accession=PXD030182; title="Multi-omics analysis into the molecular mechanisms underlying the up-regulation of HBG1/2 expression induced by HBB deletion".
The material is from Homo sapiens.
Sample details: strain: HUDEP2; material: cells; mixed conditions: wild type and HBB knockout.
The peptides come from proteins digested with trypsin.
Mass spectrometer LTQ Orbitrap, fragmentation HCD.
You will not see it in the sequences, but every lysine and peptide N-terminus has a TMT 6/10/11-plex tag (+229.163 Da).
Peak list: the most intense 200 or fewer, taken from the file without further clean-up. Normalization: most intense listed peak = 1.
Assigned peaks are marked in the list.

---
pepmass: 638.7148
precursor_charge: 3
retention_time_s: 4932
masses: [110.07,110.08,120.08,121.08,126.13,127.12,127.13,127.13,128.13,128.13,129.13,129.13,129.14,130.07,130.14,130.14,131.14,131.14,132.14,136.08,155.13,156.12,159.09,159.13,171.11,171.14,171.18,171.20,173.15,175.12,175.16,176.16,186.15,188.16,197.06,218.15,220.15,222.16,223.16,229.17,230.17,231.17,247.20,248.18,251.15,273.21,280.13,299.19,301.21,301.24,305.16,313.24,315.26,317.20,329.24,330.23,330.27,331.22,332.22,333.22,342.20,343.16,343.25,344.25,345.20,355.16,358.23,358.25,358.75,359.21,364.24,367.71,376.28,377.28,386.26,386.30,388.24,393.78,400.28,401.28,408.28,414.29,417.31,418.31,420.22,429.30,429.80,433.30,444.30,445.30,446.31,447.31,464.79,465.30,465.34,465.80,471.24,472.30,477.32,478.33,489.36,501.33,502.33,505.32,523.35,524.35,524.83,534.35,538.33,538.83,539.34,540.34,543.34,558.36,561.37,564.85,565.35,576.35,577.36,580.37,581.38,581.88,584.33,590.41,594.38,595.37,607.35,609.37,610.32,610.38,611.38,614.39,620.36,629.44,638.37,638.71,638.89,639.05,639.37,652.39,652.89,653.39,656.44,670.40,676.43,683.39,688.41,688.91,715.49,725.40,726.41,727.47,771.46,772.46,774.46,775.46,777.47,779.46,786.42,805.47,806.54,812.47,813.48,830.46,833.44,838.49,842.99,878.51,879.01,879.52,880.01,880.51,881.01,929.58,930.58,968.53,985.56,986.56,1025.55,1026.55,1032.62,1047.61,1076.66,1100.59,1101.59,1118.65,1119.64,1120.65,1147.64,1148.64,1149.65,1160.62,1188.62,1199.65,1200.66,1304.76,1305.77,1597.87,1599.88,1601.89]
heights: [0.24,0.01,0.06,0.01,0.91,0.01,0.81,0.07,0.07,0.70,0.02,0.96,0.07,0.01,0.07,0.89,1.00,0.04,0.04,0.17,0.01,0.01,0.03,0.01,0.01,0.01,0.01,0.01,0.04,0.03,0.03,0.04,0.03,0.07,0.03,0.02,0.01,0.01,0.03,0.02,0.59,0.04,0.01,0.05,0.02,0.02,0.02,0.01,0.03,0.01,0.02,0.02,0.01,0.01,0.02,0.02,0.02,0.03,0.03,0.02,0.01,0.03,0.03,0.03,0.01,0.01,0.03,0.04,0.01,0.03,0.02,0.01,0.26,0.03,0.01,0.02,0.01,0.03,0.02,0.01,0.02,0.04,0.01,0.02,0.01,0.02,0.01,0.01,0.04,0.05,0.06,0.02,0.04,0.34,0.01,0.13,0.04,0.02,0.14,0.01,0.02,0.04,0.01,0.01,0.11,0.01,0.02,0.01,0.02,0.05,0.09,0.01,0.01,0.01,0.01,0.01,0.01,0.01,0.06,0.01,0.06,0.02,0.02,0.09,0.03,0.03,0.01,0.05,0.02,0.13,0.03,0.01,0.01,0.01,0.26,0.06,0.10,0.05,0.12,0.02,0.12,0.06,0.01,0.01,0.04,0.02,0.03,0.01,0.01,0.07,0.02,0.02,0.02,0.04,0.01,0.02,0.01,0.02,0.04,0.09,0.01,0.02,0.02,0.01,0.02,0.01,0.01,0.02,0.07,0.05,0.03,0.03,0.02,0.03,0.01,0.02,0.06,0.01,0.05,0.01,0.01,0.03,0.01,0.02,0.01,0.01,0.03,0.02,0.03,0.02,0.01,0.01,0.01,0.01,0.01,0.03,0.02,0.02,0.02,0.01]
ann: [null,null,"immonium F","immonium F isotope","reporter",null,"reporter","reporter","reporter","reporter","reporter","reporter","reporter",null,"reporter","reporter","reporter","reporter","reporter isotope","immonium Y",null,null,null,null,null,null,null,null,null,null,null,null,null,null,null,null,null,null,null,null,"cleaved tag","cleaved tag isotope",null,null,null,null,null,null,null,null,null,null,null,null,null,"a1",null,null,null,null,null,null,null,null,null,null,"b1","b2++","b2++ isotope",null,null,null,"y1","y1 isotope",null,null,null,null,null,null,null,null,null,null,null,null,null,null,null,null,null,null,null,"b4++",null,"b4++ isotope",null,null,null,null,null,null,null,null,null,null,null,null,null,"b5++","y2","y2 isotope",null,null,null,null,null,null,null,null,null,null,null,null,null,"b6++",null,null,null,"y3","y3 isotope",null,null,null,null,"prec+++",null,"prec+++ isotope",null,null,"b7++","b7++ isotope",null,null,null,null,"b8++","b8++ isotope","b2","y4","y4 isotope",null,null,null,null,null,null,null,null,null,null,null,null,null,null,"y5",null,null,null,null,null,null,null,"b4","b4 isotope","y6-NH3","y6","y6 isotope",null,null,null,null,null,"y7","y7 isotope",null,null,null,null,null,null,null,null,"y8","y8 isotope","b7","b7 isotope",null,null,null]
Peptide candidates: {"QKVDFIDAYK": "99%"}
Mods: only the fixed ones
Formula: C81[13C]12H147N16[15N]3O23
Monoisotopic mass: 1913.1231 Da
Mass error: -0.3 ppm
Matched intensity: 67%
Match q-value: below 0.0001
Protein: Tetratricopeptide repeat protein 13 (TTC13, Q8NBP0)
Protein's organism: Homo sapiens
Neutral mass: 1913.123 Da
Residues whose order the peaks leave open: none
Apparently also in the isolation window: AIYVEYGYHITK/3 at m/z 639.03, with b2 414.29, y2 477.32, b3 577.36, y3 590.41, b4 676.43, y4 727.47, b5 805.47, b7 1025.55, b8 1188.62